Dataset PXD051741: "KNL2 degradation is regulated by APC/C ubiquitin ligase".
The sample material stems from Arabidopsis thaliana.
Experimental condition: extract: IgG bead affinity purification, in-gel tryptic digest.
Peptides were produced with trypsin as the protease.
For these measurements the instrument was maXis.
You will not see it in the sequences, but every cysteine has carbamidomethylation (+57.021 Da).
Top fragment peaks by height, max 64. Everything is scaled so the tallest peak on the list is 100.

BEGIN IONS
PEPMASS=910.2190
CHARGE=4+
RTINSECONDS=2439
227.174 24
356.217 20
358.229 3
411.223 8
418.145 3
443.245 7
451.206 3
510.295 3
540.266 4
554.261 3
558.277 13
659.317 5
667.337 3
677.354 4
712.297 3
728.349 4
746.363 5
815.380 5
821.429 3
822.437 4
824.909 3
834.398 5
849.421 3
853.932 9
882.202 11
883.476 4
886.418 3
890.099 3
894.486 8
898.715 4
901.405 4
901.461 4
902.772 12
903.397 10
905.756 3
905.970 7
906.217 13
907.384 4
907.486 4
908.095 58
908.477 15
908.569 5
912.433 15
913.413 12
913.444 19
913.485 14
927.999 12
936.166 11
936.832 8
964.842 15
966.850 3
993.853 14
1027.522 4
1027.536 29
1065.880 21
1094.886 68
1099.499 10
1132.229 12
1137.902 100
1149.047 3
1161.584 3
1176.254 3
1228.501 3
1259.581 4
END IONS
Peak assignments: 227.174 [b2], 356.217 [b3], 443.245 [b4], 540.266 [b5-H2O], 558.277 [b5], 659.317 [b6], 677.354 [y7], 728.349 [b7-H2O], 746.363 [b7], 815.380 [b8-H2O], 905.970 [precursor-NH3 4+], 906.217 [precursor-NH3 4+ isotope], 927.999 [y19 2+], 964.842 [y29 3+], 993.853 [y30 3+], 1027.536 [y31 3+], 1065.880 [y32 3+], 1094.886 [y33 3+], 1137.902 [y34 3+]
Call: LIESDTSSSASAIYTEKPITRPSLPASSASSATVGR
Estimated probability: 60%
Alternatives: none in contention
Precursor neutral mass: 3636.847 Da